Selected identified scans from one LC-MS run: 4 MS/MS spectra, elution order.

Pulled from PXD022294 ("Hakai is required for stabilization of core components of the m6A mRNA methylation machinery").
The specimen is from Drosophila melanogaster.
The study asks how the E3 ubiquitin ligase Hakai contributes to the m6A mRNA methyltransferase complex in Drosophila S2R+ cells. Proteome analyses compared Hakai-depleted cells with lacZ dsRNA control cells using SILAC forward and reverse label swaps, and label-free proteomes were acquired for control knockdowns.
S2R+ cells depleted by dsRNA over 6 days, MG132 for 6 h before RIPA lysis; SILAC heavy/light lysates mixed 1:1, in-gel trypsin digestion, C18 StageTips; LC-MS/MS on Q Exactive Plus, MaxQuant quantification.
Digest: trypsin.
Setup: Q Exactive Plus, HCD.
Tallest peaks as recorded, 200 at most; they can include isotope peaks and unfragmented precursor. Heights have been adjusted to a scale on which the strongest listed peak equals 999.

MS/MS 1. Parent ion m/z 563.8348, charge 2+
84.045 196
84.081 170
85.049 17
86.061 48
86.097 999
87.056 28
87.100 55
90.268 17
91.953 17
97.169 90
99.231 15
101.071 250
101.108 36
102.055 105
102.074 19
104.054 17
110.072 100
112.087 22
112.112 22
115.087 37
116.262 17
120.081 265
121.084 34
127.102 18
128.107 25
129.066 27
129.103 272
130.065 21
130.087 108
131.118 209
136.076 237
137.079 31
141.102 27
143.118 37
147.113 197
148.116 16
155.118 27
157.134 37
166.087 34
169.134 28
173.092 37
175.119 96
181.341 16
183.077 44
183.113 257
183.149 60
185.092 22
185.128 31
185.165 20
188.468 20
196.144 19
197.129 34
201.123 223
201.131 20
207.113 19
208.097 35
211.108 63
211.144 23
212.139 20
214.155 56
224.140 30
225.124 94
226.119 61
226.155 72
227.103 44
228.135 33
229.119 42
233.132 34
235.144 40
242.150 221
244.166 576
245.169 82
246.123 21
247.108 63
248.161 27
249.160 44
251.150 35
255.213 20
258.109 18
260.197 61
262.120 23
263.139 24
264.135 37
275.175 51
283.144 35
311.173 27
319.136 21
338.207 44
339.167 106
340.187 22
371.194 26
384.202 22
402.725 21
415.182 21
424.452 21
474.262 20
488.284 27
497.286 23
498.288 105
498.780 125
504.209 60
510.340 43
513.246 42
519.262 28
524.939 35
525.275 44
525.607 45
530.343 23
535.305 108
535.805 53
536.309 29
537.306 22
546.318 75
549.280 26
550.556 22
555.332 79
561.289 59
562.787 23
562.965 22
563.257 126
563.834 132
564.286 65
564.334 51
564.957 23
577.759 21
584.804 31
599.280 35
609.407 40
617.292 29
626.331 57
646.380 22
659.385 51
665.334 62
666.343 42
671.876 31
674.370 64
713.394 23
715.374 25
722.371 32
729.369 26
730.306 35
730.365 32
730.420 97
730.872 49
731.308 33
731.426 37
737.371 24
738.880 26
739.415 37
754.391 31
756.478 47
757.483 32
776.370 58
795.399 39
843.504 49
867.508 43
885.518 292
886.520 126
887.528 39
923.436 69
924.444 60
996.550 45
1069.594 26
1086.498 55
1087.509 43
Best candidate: LQEFVHILK 99%
Mods: none; Formula: C54H87N13O13; Monoisotopic mass: 1125.6546 Da; Mass error: +0.4 ppm; Backbone bonds with an ion: 7 of 8; Observed mass: 1125.655 Da
Peak identities: 147.113 = y1 | 260.197 = y2 | 510.340 = y4 | 609.407 = y5 | 756.478 = y6 | 885.518 = y7 | 242.150 = b2 | 371.194 = b3 | 754.391 = b6 | 129.103 = y1-H2O | 130.087 = y1-NH3 | 867.508 = y7-H2O | 996.550 = y8-NH3 | 498.288 = y8-H2O(2+) | 498.780 = y8-NH3(2+) | 224.140 = b2-H2O | 225.124 = b2-NH3 | 214.155 = a2 | 563.834 = precursor(2+) | 384.202 = internal FVH | 497.286 = internal FVHI | 513.246 = internal EFVH | 84.045 = imm. E-H2O | 84.081 = imm. K-NH3 | 86.097 = imm. L/I | 101.071 = imm. Q | 101.108 = imm. K | 102.055 = imm. E | 110.072 = imm. H | 120.081 = imm. F | 85.049 = imm. E-H2O 13C | 87.100 = imm. L/I 13C | 102.074 = imm. Q 13C | 121.084 = imm. F 13C | 148.116 = y1 13C | 564.334 = precursor(2+) 13C | 757.483 = y6 13C | 886.520 = y7 13C | 887.528 = y7 13C2

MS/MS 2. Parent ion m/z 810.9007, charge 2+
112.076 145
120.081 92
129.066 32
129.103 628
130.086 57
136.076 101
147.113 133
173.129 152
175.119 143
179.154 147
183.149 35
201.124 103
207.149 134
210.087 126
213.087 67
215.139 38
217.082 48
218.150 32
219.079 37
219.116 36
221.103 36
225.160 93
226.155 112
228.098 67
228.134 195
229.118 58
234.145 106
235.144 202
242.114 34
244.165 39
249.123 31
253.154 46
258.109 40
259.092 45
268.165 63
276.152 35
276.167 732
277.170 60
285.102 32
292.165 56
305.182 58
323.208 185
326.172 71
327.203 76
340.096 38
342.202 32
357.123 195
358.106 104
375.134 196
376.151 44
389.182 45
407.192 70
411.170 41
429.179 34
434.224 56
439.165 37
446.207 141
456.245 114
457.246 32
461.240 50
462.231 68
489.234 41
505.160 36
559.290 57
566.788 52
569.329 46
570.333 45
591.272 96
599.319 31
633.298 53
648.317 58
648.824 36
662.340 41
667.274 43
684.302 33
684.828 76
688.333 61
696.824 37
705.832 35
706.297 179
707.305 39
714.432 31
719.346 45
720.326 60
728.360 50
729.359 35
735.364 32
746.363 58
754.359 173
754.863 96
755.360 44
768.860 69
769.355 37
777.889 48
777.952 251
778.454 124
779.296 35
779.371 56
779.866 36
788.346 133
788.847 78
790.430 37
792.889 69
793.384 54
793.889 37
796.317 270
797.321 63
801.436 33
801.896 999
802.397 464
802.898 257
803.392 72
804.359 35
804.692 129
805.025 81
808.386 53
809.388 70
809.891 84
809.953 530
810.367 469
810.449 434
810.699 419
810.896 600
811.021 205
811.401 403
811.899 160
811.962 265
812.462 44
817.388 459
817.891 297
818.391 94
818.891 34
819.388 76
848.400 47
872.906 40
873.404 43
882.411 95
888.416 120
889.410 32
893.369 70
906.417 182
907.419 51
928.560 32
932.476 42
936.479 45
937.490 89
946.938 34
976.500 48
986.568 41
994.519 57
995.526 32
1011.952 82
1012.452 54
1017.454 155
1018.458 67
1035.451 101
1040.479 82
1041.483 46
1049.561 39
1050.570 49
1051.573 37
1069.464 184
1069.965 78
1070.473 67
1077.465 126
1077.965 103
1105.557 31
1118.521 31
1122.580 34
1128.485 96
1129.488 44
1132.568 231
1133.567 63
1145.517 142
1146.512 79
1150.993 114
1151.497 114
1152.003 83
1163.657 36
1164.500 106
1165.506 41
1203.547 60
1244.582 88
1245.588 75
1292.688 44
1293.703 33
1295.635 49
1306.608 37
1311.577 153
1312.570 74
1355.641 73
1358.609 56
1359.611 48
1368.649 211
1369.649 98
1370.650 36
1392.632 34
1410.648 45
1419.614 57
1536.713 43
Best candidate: LPDYPTEEIMKER 90%
Mods: none; Formula: C71H113N17O24S; Monoisotopic mass: 1619.7865 Da; Mass error: +0.2 ppm; Backbone bonds with an ion: 5 of 12; Observed mass: 1619.787 Da
Peak identities: 175.119 = y1 | 1132.568 = y9 | 566.788 = y9(2+) | 1295.635 = y10 | 648.317 = y10(2+) | 1410.648 = y11 | 705.832 = y11(2+) | 754.359 = y12(2+) | 326.172 = b3 | 489.234 = b4 | 696.824 = y11-H2O(2+) | 183.149 = a2 | 461.240 = a4 | 801.896 = precursor-H2O(2+) | 810.896 = precursor(2+) | 136.076 = imm. Y | 648.824 = y10(2+) 13C | 754.863 = y12(2+) 13C | 755.360 = y12(2+) 13C2 | 802.397 = precursor-H2O(2+) 13C | 802.898 = precursor-H2O(2+) 13C2 | 803.392 = precursor-H2O(2+) 13C3 | 811.401 = precursor(2+) 13C | 811.899 = precursor(2+) 13C2 | 1133.567 = y9 13C
Another precursor seems to contribute: KYDMEEPPKFEESLDEADTR, 3+, precursor 810.36. Ions: 276.167 = y2 | 292.165 = b2 | 407.192 = b3 | 462.231 = y4 | 591.272 = y5 | 667.274 = b5 | 706.297 = y6 | 796.317 = b6 | 819.388 = y7 | 893.369 = b7 | 906.417 = y8 | 1118.521 = b9 | 1164.500 = y10 | 1311.577 = y11 | 1536.713 = y13

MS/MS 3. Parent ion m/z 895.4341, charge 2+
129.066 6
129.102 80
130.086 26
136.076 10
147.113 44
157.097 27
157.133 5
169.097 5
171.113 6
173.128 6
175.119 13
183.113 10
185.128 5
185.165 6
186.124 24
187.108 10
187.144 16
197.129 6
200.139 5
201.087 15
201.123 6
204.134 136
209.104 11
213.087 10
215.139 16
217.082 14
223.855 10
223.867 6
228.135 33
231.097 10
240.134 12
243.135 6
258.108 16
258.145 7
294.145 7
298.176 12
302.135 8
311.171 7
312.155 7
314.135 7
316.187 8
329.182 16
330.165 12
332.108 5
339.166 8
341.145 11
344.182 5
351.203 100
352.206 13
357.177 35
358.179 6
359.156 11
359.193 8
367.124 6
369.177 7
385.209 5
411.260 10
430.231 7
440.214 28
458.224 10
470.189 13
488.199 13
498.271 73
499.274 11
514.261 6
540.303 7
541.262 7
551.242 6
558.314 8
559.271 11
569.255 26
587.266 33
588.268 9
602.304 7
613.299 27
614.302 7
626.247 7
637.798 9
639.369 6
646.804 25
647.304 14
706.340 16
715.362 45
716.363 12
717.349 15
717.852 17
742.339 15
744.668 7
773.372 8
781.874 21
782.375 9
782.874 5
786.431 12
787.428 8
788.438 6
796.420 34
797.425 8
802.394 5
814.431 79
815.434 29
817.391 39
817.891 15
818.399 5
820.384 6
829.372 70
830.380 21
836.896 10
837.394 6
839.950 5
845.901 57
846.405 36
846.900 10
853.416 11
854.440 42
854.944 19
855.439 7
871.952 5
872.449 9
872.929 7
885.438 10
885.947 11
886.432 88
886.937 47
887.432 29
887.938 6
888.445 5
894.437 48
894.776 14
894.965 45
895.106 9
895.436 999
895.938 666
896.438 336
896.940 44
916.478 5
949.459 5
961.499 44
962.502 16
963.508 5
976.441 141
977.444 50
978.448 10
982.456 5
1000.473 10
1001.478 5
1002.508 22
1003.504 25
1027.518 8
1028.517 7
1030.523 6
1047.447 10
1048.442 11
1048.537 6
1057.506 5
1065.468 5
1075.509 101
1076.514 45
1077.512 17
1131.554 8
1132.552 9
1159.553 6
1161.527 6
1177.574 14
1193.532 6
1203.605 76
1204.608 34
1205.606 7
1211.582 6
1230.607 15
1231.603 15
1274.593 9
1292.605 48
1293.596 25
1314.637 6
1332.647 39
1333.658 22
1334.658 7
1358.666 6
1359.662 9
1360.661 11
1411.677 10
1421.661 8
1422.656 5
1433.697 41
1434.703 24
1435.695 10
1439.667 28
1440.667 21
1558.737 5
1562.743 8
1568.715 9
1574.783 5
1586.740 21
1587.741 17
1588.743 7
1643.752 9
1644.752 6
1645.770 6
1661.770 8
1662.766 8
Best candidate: VGAETEKVFSEDFFGK 99%
Mods: none; Formula: C82H120N18O27; Monoisotopic mass: 1788.8570 Da; Mass error: -1.9 ppm; Backbone bonds with an ion: 15 of 15; Observed mass: 1788.854 Da
Peak identities: 147.113 = y1 | 204.134 = y2 | 351.203 = y3 | 498.271 = y4 | 613.299 = y5 | 742.339 = y6 | 829.372 = y7 | 976.441 = y8 | 1075.509 = y9 | 1203.605 = y10 | 602.304 = y10(2+) | 1332.647 = y11 | 1433.697 = y12 | 717.349 = y12(2+) | 1562.743 = y13 | 781.874 = y13(2+) | 817.391 = y14(2+) | 845.901 = y15(2+) | 157.097 = b2 | 228.135 = b3 | 357.177 = b4 | 458.224 = b5 | 587.266 = b6 | 715.362 = b7 | 814.431 = b8 | 961.499 = b9 | 1048.537 = b10 | 1177.574 = b11 | 1292.605 = b12 | 646.804 = b12(2+) | 1439.667 = b13 | 1586.740 = b14 | 1643.752 = b15 | 130.086 = y1-NH3 | 186.124 = y2-H2O | 187.108 = y2-NH3 | 1057.506 = y9-H2O | 1314.637 = y11-H2O | 836.896 = y15-H2O(2+) | 339.166 = b4-H2O | 440.214 = b5-H2O | 569.255 = b6-H2O | 796.420 = b8-H2O | 1030.523 = b10-H2O | 1159.553 = b11-H2O | 1274.593 = b12-H2O | 637.798 = b12-H2O(2+) | 1421.661 = b13-H2O | 1568.715 = b14-H2O | 129.102 = a2 | 200.139 = a3 | 329.182 = a4 | 430.231 = a5 | 559.271 = a6 | 786.431 = a8 | 1411.677 = a13 | 1558.737 = a14 | 886.432 = precursor-H2O(2+) | 895.436 = precursor(2+) | 129.066 = internal GA | 201.087 = internal AE | 213.087 = internal ET-H2O | 217.082 = internal SE | 231.097 = internal ET | 240.134 = internal EK-H2O | 258.108 = internal GAE | 258.145 = internal EK | 302.135 = internal AET | 332.108 = internal SED | 359.156 = internal GAET | 359.193 = internal TEK | 352.206 = y3 13C | 358.179 = b4 13C | 499.274 = y4 13C | 588.268 = b6 13C | 614.302 = y5 13C | 647.304 = b12(2+) 13C | 716.363 = b7 13C | 717.852 = y12(2+) 13C | 782.375 = y13(2+) 13C | 782.874 = y13(2+) 13C2 | 787.428 = a8 13C | 788.438 = a8 13C2 | 797.425 = b8-H2O 13C | 815.434 = b8 13C | 817.891 = y14(2+) 13C | 818.399 = y14(2+) 13C2 | 830.380 = y7 13C | 837.394 = y15-H2O(2+) 13C | 846.405 = y15(2+) 13C | 846.900 = y15(2+) 13C2 | 886.937 = precursor-H2O(2+) 13C | 887.432 = precursor-H2O(2+) 13C2 | 887.938 = precursor-H2O(2+) 13C3 | 895.938 = precursor(2+) 13C | 896.438 = precursor(2+) 13C2 | 896.940 = precursor(2+) 13C3 | 962.502 = b9 13C | 963.508 = b9 13C2 | 977.444 = y8 13C | 978.448 = y8 13C2 | 1076.514 = y9 13C | 1077.512 = y9 13C2 | 1204.608 = y10 13C | 1205.606 = y10 13C2 | 1333.658 = y11 13C | 1334.658 = y11 13C2 | 1422.656 = b13-H2O 13C | 1434.703 = y12 13C | 1435.695 = y12 13C2 | 1440.667 = b13 13C | 1587.741 = b14 13C | 1588.743 = b14 13C2 | 1644.752 = b15 13C | 1645.770 = b15 13C2

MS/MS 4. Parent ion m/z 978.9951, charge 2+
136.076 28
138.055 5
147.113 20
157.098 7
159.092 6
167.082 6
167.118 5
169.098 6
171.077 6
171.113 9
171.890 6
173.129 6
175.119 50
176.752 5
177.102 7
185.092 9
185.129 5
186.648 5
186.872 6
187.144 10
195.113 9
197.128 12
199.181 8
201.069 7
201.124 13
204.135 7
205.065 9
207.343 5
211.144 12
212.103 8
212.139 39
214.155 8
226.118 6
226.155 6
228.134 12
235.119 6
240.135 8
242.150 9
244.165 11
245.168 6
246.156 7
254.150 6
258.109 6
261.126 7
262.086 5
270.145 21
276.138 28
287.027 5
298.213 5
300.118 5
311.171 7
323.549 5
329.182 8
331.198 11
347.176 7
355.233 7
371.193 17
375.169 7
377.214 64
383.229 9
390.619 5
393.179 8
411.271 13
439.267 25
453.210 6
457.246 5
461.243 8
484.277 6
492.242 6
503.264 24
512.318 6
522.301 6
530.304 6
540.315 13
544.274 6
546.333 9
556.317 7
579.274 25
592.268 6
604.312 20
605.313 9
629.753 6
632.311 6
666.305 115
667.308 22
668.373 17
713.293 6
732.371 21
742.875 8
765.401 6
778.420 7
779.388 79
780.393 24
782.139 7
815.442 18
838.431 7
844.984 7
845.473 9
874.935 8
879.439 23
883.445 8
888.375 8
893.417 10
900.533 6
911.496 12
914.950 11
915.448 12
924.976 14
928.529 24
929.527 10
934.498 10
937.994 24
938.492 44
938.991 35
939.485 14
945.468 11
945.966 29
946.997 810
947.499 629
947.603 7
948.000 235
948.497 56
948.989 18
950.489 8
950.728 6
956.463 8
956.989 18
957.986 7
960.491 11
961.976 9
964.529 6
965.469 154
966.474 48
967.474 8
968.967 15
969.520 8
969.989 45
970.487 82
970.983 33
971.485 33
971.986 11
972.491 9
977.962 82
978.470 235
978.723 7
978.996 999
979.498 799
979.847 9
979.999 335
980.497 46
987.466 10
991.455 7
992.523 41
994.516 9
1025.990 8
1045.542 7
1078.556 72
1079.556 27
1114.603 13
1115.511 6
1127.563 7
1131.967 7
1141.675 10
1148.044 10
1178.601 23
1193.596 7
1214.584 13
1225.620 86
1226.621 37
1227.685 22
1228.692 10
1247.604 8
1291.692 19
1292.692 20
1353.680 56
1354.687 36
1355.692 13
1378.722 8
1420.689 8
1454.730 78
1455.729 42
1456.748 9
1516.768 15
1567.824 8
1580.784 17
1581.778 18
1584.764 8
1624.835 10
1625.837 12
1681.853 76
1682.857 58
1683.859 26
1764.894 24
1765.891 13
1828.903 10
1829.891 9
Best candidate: KM[+15.9949]GGLTQFIWISSDTTR 99%
Mods: oxidation on M2; Formula: C86H137N23O27S; Monoisotopic mass: 1955.9775 Da; Mass error: -0.9 ppm; Backbone bonds with an ion: 15 of 16; Observed mass: 1955.976 Da
Peak identities: 175.119 = y1 | 377.214 = y3 | 492.242 = y4 | 579.274 = y5 | 666.305 = y6 | 779.388 = y7 | 965.469 = y8 | 1078.556 = y9 | 1225.620 = y10 | 1353.680 = y11 | 1454.730 = y12 | 1567.824 = y13 | 1624.835 = y14 | 1828.903 = y16 | 914.950 = y16(2+) | 276.138 = b2 | 503.264 = b5 | 604.312 = b6 | 732.371 = b7 | 879.439 = b8 | 992.523 = b9 | 1178.601 = b10 | 1291.692 = b11 | 1378.722 = b12 | 1580.784 = b14 | 1764.894 = y16-CH4SO | 212.139 = b2-CH4SO | 439.267 = b5-CH4SO | 540.315 = b6-CH4SO | 668.373 = b7-CH4SO | 815.442 = b8-CH4SO | 928.529 = b9-CH4SO | 1114.603 = b10-CH4SO | 1227.685 = b11-CH4SO | 964.529 = a9 | 946.997 = precursor-CH4SO(2+) | 969.989 = precursor-H2O(2+) | 970.487 = precursor-NH3(2+) | 978.996 = precursor(2+) | 171.113 = internal GL | 173.129 = internal IS-CO | 201.124 = internal IS | 205.065 = internal M[+15.9949]G | 228.134 = internal GGL | 262.086 = internal M[+15.9949]GG | 329.182 = internal GGLT | 375.169 = internal M[+15.9949]GGL | 159.092 = imm. W | 605.313 = b6 13C | 667.308 = y6 13C | 780.393 = y7 13C | 915.448 = y16(2+) 13C | 929.527 = b9-CH4SO 13C | 947.499 = precursor-CH4SO(2+) 13C | 948.000 = precursor-CH4SO(2+) 13C2 | 948.497 = precursor-CH4SO(2+) 13C3 | 966.474 = y8 13C | 967.474 = y8 13C2 | 970.983 = precursor-NH3(2+) 13C | 971.485 = precursor-NH3(2+) 13C2 | 971.986 = precursor-NH3(2+) 13C3 | 979.498 = precursor(2+) 13C | 979.999 = precursor(2+) 13C2 | 980.497 = precursor(2+) 13C3 | 1079.556 = y9 13C | 1226.621 = y10 13C | 1228.692 = b11-CH4SO 13C | 1292.692 = b11 13C | 1354.687 = y11 13C | 1355.692 = y11 13C2 | 1455.729 = y12 13C | 1581.778 = b14 13C | 1625.837 = y14 13C | 1765.891 = y16-CH4SO 13C | 1829.891 = y16 13C